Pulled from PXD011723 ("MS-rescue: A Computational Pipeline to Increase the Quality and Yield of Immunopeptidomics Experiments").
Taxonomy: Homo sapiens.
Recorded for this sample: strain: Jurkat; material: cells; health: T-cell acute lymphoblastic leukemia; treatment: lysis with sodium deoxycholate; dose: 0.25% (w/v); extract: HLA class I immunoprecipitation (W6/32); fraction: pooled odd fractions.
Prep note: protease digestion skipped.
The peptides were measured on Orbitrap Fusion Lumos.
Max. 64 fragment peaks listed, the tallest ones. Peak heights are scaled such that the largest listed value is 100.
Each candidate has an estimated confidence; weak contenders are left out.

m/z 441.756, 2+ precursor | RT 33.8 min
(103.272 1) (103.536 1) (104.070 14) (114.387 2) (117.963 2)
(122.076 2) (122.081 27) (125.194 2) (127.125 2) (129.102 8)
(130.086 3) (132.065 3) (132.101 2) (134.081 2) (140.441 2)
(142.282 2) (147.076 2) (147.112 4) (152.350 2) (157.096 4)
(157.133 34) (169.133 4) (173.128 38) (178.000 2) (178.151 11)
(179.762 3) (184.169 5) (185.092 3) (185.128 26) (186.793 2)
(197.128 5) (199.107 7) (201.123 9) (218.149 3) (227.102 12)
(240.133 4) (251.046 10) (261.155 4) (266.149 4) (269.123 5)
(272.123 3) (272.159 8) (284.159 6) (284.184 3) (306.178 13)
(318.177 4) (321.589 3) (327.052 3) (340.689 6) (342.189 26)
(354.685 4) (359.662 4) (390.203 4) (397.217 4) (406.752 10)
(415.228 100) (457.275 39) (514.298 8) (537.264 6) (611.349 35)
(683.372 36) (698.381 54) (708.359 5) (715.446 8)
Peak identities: y1 +K at 147.11, y2 +N at 261.16, y3 +G at 318.18, y4 +P at 415.23, y5 +V at 514.30, y6 +P at 611.35, y6++ at 306.18, y7 +S at 698.38, b2 +AL at 185.13, b3 +S at 272.16, y1-H2O at 129.10, y1-NH3 at 130.09, y4-H2O at 397.22, y7-H2O++ at 340.69, a2 at 157.13, internal SP-CO at 157.10, internal PV-CO at 169.13, internal LS-CO at 173.13, internal SP at 185.09, internal PV at 197.13, internal LS at 201.12, internal SPV-H2O at 266.15, internal PGN at 269.12, internal SPV at 284.16
Best candidate: ALSPVPGNK
Confidence: secure, 99%
Modified residues: none | Monoisotopic mass: 881.4971 Da | Matched intensity: 58% | Bond coverage: 7 of 8 | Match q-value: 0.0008 | Source protein: T-cell surface protein tactile (CD96, P40200) | Residues: 357-365 | Protein's organism: Homo sapiens